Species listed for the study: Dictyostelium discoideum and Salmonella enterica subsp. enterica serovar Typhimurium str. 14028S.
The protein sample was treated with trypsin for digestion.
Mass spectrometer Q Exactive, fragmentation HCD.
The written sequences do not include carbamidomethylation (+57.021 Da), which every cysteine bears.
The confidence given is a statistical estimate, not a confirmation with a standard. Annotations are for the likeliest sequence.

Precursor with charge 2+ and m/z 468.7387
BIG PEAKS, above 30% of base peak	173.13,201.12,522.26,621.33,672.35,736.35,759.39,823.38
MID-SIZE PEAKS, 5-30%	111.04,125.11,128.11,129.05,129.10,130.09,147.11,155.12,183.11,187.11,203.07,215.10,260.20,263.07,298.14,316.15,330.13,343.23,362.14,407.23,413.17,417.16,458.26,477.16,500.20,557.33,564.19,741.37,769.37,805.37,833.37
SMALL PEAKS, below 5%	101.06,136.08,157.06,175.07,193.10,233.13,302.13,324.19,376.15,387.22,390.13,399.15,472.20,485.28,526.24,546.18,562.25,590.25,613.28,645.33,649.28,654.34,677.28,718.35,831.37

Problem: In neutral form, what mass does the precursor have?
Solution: 935.463 Da = 2 × (m/z − 1.00728).

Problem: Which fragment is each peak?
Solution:
* 823.38 = y7
* 173.13 = a2
* 759.39 = y7-CH4SO
* 736.35 = y6
* 672.35 = y6-CH4SO
* 201.12 = b2
* 621.33 = y5
* 522.26 = y4
* 557.33 = y5-CH4SO
* 407.23 = y3
* 458.26 = y4-CH4SO
* 477.16 = int(DVDM(+15.99))
* 298.14 = b3-H2O
* 263.07 = int(DM(+15.99))
* 343.23 = y3-CH4SO
* 260.20 = y2
* 316.15 = b3
* 147.11 = y1
* 330.13 = int(DVD)
* 187.11 = int(DV-CO)
* 805.37 = y7-H2O
* 129.10 = y1-H2O
* 362.14 = int(VDM(+15.99))
* 183.11 = b2-H2O
* 417.16 = int(SDVD)
* 215.10 = int(DV)
* 203.07 = int(SD)
* 130.09 = y1-NH3
* 677.28 = b6
* 649.28 = a6
* 175.07 = int(SD-CO)
* 613.28 = b6-CH4SO
* 376.15 = int(DM(+15.99)I)
* 718.35 = y6-H2O
* 302.13 = int(SDV)

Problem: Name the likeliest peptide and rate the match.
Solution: LSDVDM(+15.99)IK [99%]